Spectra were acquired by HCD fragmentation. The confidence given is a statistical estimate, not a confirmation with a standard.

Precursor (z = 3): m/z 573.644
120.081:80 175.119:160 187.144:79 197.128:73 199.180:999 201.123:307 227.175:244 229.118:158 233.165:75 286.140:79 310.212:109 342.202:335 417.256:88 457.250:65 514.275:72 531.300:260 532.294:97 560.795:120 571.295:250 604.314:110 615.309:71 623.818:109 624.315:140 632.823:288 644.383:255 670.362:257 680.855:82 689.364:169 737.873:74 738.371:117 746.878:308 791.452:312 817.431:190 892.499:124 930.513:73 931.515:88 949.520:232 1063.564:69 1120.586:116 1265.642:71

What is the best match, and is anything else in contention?
IIDLGSGNGTFLNNKR, probability 99%

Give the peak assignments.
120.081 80 F immonium
175.119 160 y1
187.144 79 ?
197.128 73 ?
199.180 999 a2
201.123 307 int. ID-28
227.175 244 b2
229.118 158 int. ID
233.165 75 ?
286.140 79 int. DLG
310.212 109 ?
342.202 335 b3
417.256 88 y3
457.250 65 ?
514.275 72 y4-17
531.300 260 y4
532.294 97 ?
560.795 120 y10(2+)
571.295 250 ?
604.314 110 y11(2+)
615.309 71 ?
623.818 109 y12-18(2+)
624.315 140 y12-17(2+)
632.823 288 y12(2+)
644.383 255 y5
670.362 257 ?
680.855 82 y13-17(2+)
689.364 169 y13(2+)
737.873 74 y14-18(2+)
738.371 117 y14-17(2+)
746.878 308 y14(2+)
791.452 312 y6
817.431 190 ?
892.499 124 y7
930.513 73 ?
931.515 88 y8-18
949.520 232 y8
1063.564 69 y9
1120.586 116 y10
1265.642 71 ?

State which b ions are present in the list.
b2 and b3.

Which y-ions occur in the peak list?
y1, y3, y4, y5, y6, y7, y8, y9, y10, y11, y12, y13 and y14.